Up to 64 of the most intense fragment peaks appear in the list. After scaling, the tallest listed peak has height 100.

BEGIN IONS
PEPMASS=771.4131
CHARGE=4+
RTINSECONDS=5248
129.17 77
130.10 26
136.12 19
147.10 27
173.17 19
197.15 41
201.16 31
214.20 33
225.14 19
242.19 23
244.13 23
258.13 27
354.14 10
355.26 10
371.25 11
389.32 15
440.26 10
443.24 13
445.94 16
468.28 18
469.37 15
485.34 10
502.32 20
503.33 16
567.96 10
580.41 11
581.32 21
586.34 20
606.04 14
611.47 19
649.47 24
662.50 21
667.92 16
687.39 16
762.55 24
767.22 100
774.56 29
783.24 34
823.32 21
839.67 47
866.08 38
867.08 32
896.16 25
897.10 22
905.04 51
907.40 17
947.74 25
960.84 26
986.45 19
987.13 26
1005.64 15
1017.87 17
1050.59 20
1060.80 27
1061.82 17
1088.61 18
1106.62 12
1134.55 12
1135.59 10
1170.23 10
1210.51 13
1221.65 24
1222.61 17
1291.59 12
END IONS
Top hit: ANKEFGDSLSLEILQIIKESQQQHGLR selected as M+1 (prob. 85%); none of these (prob. 15%)
Bonds covered: 10 of 26 | Organism: Homo sapiens
Peaks accounted for:
y3++ 173.17
b4 443.24
y10++ 606.04
y11++ 662.50
y13++ 783.24
b15++ 823.32
y14++ 839.67
y15++ 896.16
y16++ 960.84
y18++ 1060.80
a11 1134.55
y10 1210.51
b12 1291.59

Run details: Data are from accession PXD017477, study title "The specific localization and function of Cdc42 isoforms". Derived from Homo sapiens. Recorded for this sample: strain: HEK; material: cell lysate; extract: GFP-Trap immunoprecipitation, on-bead trypsin/LysC digest; time: 2 days after transfection. Proteolytic enzyme: trypsin. For these measurements the instrument was Orbitrap Fusion and fragmentation was done by HCD. Expect fragment mass errors of up to 0.5 m/z.